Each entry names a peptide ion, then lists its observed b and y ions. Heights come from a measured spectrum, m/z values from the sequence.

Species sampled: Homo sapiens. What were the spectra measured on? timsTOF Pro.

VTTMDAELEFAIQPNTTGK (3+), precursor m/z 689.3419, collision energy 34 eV
305.18 33 y(3)+
373.20 31 y(7)++
406.23 37 y(4)+
433.21 25 b(4)+
520.27 12 y(5)+
548.24 12 b(5)+
603.31 23 y(11)++
617.33 100 y(6)+
619.28 14 b(6)+
745.38 40 y(7)+
748.32 13 b(7)+
858.47 18 y(8)+
861.40 23 b(8)+
929.51 19 y(9)+
990.44 23 b(9)+
1076.57 5 y(10)+

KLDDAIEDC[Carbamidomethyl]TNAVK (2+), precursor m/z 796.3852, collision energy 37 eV
242.19 30 b(2)+
317.22 46 y(3)+
357.21 47 b(3)+
431.26 49 y(4)+
472.24 68 b(4)+
543.28 59 b(5)+
656.36 100 b(6)+
692.34 78 y(6)+
785.40 58 b(7)+
807.37 58 y(7)+
900.43 40 b(8)+
936.41 50 y(8)+
1049.49 47 y(9)+
1120.53 23 y(10)+
1161.51 29 b(10)+
1235.56 49 y(11)+
1275.55 12 b(11)+
1350.58 31 y(12)+

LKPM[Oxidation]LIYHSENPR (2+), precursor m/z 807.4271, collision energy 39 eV
272.17 48 y(2)+
486.27 100 b(4)+
599.36 62 b(5)+
602.29 77 y(5)+
712.44 85 b(6)+
739.35 64 y(6)+
875.51 67 b(7)+
902.41 97 y(7)+
1012.56 16 b(8)+
1015.50 79 y(8)+
1128.58 71 y(9)+
1228.64 41 b(10)+
1342.68 43 b(11)+

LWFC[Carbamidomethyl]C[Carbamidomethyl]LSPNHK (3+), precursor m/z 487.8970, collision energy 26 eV
284.17 15 y(2)+
300.17 24 b(2)+
495.27 68 y(4)+
508.23 100 y(8)++
581.76 11 y(9)++
582.30 49 y(5)+
674.80 28 y(10)++
695.38 11 y(6)+
855.41 67 y(7)+

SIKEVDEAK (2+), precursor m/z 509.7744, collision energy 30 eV
347.19 64 y(3)+
458.26 34 b(4)+
462.22 72 y(4)+
557.33 60 b(5)+
561.29 100 y(5)+
672.36 14 b(6)+
690.33 66 y(6)+
801.40 88 b(7)+
818.43 60 y(7)+